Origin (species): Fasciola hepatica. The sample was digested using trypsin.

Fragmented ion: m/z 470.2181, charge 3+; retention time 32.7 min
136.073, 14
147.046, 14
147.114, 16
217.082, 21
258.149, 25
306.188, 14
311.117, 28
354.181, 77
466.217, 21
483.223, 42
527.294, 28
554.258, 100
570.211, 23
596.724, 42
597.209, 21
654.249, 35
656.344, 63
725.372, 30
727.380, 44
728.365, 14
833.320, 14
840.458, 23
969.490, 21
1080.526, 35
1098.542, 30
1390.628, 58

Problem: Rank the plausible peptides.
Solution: YM[+15.9949]EEIAESHGVK
Est. probability: 99%

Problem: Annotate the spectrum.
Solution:
136.073,Imm-Y
147.114,y1
527.294,y5
656.344,y6
727.380,y7
840.458,y8
969.490,y9
1080.526,y10-H2O
1098.542,y10

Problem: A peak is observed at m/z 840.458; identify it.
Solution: At m/z 840.458: y8, corresponding to the last 8 residues (IAESHGVK), charge 1+.

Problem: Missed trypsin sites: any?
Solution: Zero.